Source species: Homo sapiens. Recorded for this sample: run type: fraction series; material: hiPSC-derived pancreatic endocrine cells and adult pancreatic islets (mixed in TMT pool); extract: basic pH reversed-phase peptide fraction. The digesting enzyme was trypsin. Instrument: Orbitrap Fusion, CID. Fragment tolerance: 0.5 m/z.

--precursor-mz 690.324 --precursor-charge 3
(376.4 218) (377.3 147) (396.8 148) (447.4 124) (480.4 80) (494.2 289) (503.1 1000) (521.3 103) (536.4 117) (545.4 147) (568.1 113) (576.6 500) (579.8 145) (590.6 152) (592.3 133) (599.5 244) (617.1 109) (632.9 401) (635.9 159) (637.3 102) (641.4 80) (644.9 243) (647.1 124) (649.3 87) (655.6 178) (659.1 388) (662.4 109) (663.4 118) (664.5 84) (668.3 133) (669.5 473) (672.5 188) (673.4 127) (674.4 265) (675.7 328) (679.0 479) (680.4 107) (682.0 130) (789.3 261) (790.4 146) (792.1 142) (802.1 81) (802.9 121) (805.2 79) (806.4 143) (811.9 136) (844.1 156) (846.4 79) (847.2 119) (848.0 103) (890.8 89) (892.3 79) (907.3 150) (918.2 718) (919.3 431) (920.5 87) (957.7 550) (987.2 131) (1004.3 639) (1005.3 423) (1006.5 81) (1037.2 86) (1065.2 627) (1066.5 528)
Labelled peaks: y5 592.3 | y6 679.0 | y7 792.1 | y8 907.3 | y9 1004.3 | y10²⁺ 576.6 | b6 918.2 | b7 1065.2 | b15²⁺ 957.7 | y9²⁺ or y4-H2O 503.1 | b5 or y14-H2O²⁺ 789.3 | b6 M+1 919.3 | y9 M+1 1005.3
Hits:
* (tmt)-FPAEDEFPDLSAHNNH, probability 0.99
PTMs: a TMT 6/10/11-plex tag on the N-terminus
Formula: C89[13C]4H130N23[15N]O30
Explained intensity: 42%
Backbone bonds with an ion: 7 of 15
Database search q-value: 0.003
From protein: Creatine kinase B-type (CKB, P12277)
Protein's organism: Homo sapiens
Stretches of unproven order: F1-E6, A12-N15